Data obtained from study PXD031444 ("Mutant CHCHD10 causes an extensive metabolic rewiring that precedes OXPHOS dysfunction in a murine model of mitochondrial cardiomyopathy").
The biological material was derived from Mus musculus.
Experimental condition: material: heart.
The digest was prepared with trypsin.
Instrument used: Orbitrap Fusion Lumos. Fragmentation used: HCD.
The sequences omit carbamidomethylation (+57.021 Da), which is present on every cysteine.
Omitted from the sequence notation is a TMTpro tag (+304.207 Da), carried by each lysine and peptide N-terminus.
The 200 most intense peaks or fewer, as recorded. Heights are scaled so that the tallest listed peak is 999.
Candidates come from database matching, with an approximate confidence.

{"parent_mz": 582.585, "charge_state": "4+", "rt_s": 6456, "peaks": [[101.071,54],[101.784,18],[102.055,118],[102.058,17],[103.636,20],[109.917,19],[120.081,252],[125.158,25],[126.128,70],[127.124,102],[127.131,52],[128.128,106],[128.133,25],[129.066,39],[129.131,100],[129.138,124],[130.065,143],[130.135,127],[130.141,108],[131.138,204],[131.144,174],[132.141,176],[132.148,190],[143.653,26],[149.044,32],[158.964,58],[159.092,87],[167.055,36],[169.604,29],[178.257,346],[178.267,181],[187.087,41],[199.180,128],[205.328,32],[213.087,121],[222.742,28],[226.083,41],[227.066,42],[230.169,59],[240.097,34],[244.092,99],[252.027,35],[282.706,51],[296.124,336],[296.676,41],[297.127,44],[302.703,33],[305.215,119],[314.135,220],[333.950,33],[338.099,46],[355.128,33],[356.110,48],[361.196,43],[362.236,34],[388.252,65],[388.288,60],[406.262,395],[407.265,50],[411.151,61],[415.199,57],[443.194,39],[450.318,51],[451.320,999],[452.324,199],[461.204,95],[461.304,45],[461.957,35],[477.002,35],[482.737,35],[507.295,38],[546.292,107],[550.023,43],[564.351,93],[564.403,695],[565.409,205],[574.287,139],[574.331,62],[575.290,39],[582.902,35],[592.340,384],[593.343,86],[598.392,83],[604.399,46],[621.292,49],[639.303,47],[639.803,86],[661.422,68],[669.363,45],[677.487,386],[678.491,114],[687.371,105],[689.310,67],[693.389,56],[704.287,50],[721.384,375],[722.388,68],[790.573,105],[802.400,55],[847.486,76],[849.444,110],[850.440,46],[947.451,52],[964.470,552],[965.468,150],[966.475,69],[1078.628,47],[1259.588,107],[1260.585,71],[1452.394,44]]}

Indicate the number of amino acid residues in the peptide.
14 amino acid residues.

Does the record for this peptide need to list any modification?
No modification to report.

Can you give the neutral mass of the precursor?
Neutral mass: 2326.311 Da; formula: (m/z − 1.00728) × 4.

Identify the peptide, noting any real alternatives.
{"TWEQDPDTFLIIIK": 0.99}

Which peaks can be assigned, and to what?
- 451.320: y1
- 564.403: y2
- 964.470: b5
- 406.262: b1
- 677.487: y3
- 592.340: b2
- 721.384: b3
- 296.124: int PDT-H2O
- 120.081: imm F
- 314.135: int PDT
- 565.409: y2 13C
- 131.138: reporter
- 452.324: y1 13C
- 132.148: reporter
- 132.141: reporter
- 131.144: reporter
- 965.468: b5 13C
- 574.287: int PDTFL
- 130.135: reporter
- 129.138: reporter
- 213.087: int DP
- 305.215: whole tag
- 102.055: imm E
- 678.491: y3 13C
- 849.444: b4
- 130.141: reporter
- 1259.588: b8-H2O
- 128.128: reporter
- 687.371: int PDTFLI
- 790.573: y4
- 127.124: reporter
- 129.131: reporter
- 244.092: int QD
- 461.204: int PDTF
- 564.351: a2
- 159.092: imm W
- 593.343: b2 13C
- 1260.585: b8-H2O 13C
- 126.128: reporter
- 966.475: b5 13C2
- 722.388: b3 13C
- 574.331: b2-H2O
- 693.389: a3
- 101.071: imm Q
- 947.451: b5-NH3
- 127.131: reporter
- 282.706: y2²⁺
- 407.265: b1 13C
- 850.440: b4 13C
- 297.127: int PDT-H2O 13C
- 575.290: int PDTFL 13C
- 128.133: reporter